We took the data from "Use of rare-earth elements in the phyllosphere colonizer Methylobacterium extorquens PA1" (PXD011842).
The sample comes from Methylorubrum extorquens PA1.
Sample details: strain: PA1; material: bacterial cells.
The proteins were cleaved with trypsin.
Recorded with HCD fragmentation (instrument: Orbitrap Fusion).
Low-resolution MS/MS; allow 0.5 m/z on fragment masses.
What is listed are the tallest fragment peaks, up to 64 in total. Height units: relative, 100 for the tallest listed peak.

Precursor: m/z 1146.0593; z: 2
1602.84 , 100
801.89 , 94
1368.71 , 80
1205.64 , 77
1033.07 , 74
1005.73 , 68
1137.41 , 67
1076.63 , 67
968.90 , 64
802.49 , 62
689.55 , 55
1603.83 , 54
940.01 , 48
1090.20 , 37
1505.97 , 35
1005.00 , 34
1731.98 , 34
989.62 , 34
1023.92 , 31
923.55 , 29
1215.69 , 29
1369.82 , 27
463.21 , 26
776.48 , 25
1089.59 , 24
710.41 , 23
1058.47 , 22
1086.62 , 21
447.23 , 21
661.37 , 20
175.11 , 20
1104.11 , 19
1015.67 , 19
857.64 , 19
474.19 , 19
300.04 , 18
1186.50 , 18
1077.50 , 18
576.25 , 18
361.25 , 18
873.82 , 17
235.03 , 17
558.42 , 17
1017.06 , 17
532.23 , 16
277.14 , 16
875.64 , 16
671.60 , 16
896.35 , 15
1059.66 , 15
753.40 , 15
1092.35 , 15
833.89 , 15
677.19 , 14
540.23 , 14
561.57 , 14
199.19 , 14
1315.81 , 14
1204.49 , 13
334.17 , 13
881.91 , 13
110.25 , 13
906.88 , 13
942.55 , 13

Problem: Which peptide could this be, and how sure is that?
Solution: {"ILEGFEPHYESNVSSQLWR": 0.99}

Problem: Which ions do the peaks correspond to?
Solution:
175.11  y1
361.25  y2
689.55  y5
776.48  y6
875.64  y7
989.62  y8
1076.63  y9
1205.64  y10
1368.71  y11
1505.97  y12
753.40  y12++
1602.84  y13
1731.98  y14
940.01  y15++
968.90  y16++
1033.07  y17++
1089.59  y18++
923.55  b8
1086.62  b9
1215.69  b10
199.19  a2
661.37  a6
801.89  y13++ or b14++
857.64  y7-H2O or y14-H2O++
1137.41  precursor-H2O++
110.25  imm. H
1077.50  y9 isotope
1369.82  y11 isotope
1603.83  y13 isotope

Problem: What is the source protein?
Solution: Glutamyl-tRNA(Gln) amidotransferase subunit A (gatA, A9W748), residues 94 to 112.

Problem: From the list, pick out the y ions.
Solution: y1, y2, y5, y6, y7, y8, y9, y10, y11, y12, y13, y14, y15, y16, y17 and y18.

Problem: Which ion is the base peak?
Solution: The peak at m/z 1602.84 is the ion y13, which here means the last 13 residues (PHYESNVSSQLWR), charge 1+.

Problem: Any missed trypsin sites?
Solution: Zero missed sites.